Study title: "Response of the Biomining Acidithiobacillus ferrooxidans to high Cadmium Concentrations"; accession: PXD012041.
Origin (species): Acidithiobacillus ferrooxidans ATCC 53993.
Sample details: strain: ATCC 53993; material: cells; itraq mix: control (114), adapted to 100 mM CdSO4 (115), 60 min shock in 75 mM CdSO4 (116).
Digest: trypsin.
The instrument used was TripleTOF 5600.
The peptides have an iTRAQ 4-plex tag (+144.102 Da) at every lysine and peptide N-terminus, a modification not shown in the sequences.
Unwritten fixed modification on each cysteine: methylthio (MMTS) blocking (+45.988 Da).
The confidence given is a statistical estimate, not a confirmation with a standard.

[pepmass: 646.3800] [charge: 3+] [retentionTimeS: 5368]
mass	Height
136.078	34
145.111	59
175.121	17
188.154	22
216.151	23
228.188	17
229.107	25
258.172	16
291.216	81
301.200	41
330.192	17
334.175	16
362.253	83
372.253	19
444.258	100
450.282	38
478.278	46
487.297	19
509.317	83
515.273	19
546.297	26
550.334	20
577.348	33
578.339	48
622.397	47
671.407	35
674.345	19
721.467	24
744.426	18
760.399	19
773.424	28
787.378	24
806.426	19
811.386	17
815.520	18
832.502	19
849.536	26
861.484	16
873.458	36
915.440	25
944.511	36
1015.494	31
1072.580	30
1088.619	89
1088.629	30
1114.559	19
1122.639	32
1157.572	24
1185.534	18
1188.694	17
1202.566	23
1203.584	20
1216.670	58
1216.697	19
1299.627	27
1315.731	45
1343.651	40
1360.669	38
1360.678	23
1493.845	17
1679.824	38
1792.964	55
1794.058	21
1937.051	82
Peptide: ALDVKTGDQVLFAK - 0.99
Elemental formula: C80[13C]9H149N20[15N]3O24; Intensity explained: 38%; Bond coverage: 9 of 13; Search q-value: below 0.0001; Source protein: Co-chaperonin GroES (groES, B5EN20); Residues: 56-69; Species: Acidithiobacillus ferrooxidans; Observed mass: 1936.118 Da; Residues whose order the peaks leave open: A1-D3, V4-K5, T6-G7
Labelled peaks: a1 at 188.15 | y1 at 291.22 | y2 at 362.25 | b3 at 444.26 | b6-NH3^2+ at 450.28 | b7^2+ at 487.30 | y3 at 509.32 | int. KTGD at 546.30 | y4 at 622.40 | y5 at 721.47 | b5 at 815.52 | y6-NH3 at 832.50 | y6 at 849.54 | b8 at 1088.62 | y9 at 1122.64 | b9 at 1216.67 | b10 at 1315.73